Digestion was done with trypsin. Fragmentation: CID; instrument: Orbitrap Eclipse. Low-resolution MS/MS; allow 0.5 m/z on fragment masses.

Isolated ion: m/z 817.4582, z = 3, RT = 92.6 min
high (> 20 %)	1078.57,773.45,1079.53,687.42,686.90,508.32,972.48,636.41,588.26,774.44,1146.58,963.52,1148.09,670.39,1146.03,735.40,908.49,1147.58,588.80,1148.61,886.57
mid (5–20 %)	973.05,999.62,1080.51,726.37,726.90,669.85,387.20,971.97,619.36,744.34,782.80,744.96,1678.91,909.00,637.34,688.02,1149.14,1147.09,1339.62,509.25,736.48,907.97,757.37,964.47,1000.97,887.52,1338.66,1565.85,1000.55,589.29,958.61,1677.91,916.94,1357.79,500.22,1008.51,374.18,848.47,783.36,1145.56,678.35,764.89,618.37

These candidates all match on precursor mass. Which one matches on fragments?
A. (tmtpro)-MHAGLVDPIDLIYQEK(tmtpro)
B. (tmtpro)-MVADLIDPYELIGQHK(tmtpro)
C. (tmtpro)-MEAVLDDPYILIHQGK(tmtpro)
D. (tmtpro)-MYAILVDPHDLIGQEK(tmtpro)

C: (tmtpro)-MEAVLDDPYILIHQGK(tmtpro).

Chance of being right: 0.99
Identified fragments: b7 = 1078.57, y4 = 773.45, b7 M+1 = 1079.53, y9++ = 686.90, y2 = 508.32, b14++ = 972.48, y3 = 636.41, b8++ = 588.26, y4 M+1 = 774.44, b6 = 963.52, b4 = 735.40, y5 = 886.57, y6 = 999.62, b10++ = 726.37, b9++ = 669.85, y4++ = 387.20, y3-NH3 or b3-NH3 = 619.36, y10++ = 744.34, b11++ = 782.80, y3 M+1 = 637.34, y2 M+1 = 509.25, b4 M+1 = 736.48, b13++ or y13++ = 907.97, b6 M+1 = 964.47, b15++ = 1000.97, y5 M+1 = 887.52, b9 = 1338.66, b12 = 1677.91, y15++ = 1008.51, b5 = 848.47